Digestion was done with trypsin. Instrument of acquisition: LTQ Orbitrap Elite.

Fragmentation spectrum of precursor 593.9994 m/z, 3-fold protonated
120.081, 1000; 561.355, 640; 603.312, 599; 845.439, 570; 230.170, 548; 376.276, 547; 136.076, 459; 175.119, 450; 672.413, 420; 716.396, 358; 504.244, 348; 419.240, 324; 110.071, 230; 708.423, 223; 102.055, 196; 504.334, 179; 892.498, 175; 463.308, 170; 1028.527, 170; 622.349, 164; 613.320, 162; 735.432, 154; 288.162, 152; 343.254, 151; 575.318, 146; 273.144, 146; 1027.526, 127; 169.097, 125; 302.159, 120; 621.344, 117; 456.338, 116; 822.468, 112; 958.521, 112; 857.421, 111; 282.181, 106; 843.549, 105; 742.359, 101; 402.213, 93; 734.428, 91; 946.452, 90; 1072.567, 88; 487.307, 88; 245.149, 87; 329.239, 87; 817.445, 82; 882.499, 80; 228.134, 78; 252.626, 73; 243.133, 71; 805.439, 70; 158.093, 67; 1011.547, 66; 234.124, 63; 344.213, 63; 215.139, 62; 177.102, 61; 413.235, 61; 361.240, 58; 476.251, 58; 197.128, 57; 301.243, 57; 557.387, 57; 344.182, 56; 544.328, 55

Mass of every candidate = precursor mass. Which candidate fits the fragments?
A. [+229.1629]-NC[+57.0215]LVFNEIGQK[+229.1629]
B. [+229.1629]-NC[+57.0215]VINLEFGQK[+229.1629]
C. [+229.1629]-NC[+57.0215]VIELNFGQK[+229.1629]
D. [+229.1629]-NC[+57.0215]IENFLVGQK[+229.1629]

Best fit: C
Number of matched b and y ions: 6 for A, 10 for B, 12 for C and 5 for D.

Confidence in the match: 99%
Identified fragments:
ion	m/z
immonium F	120.081
y3	561.355
b3	603.312
b5	845.439
intact tag	230.170
y1	376.276
b4	716.396
b2	504.244
y4	708.423
immonium E	102.055
y2	504.334
a3	575.318
y5	822.468
b6	958.521
b7	1072.567
y2-NH3	487.307
a5	817.445
int(LN)	228.134
int(IE)	243.133
y5-NH3	805.439
b1	344.213
int(IE-CO)	215.139
a2	476.251
y3-NH3	544.328